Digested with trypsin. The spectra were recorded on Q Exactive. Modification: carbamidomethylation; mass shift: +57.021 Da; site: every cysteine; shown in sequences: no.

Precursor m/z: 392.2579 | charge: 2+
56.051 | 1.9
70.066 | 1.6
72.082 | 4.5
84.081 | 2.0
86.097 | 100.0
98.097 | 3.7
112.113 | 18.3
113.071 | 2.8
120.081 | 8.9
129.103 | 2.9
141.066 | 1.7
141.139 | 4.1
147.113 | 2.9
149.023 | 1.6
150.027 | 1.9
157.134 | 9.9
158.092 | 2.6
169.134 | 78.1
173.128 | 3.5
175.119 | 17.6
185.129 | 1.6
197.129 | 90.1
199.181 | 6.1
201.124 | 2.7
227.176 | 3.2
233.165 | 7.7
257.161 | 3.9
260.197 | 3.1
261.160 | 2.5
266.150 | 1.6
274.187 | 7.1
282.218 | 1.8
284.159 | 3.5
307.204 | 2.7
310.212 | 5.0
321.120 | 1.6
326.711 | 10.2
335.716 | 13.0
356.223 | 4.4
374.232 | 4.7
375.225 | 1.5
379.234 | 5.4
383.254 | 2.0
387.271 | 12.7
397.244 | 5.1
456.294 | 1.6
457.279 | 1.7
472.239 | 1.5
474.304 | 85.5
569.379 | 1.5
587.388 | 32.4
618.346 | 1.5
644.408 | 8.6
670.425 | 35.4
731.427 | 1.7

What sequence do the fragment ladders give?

Converting the precursor at m/z 392.2579 (2+) to neutral mass gives 782.501 Da.

y series, read from the C-terminus, beginning at water plus a proton (19.018):
y1 175.119: +156.101 = R
y2 274.187: +99.068 = V
y3 387.271: +113.084 = L/I
y4 474.304: +87.033 = S
y5 587.388: +113.084 = L/I
From the last y ion to the intact peptide (MH+): 196.12 = a gap that fits P + V (order open)

In the b series, reading runs from the N-terminus and begins at a proton (1.007):
b2 197.129: +196.122 = a gap that fits P + V (order open)
b3 310.212: +113.083 = L/I
b4 397.244: +87.032 = S
Subtracting water and the last b ion from MH+: 368.25 = a gap that this step does not resolve

These singly charged ions give only part of the sequence: {196.122}LSLVR. I and L are not distinguished.

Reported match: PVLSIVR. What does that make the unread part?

Gap 196.122 -> PV (196.121)
Its calculated mass is 782.501 Da, and the precursor gives 782.501.

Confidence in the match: 99%
Annotated peaks: 175.119 [y1], 274.187 [y2], 387.271 [y3], 474.304 [y4], 587.388 [y5], 197.129 [b2], 310.212 [b3], 397.244 [b4], 158.092 [y1-NH3], 257.161 [y2-NH3], 456.294 [y4-H2O], 457.279 [y4-NH3], 569.379 [y5-H2O], 379.234 [b4-H2O], 169.134 [a2], 282.218 [a3], 383.254 [precursor-H2O 2+], 173.128 [int(LS-CO)], 201.124 [int(LS)], 70.066 [imm(P)], 72.082 [imm(V)], 86.097 [imm(L/I)]